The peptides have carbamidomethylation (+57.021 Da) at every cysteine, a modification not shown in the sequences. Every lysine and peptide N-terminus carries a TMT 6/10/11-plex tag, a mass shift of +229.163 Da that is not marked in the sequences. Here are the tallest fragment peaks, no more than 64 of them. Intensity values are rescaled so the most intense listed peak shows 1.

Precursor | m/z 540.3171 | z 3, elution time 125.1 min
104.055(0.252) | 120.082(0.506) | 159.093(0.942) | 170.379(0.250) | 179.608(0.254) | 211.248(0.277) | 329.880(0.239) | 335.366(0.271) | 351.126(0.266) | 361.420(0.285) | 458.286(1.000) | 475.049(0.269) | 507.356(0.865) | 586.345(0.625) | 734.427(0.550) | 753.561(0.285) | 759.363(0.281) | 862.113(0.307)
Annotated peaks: y6 = 734.427; b2 +LD = 458.286; b3 +Q = 586.345; Imm-M = 104.055; Imm-W = 159.093
Putative peptide: LDQWLTTMLLR (confidence 90%)
Calculated monoisotopic mass: 1617.9115 Da; Precursor mass error: +11.1 ppm; Bonds covered: 3 of 10; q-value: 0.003; Measured neutral mass: 1617.929 Da

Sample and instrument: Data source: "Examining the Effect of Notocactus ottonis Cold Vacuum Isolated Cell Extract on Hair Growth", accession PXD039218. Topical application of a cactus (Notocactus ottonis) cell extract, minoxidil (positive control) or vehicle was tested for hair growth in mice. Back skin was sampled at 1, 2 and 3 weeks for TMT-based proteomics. Sample details: organism: Mus musculus; material: skin; treatment: vehicle (propylene glycol, ethanol, water); time: 1 week; fraction: 4. Cleavage enzyme: trypsin. Peptides were fragmented with HCD and the spectra were recorded on Q Exactive.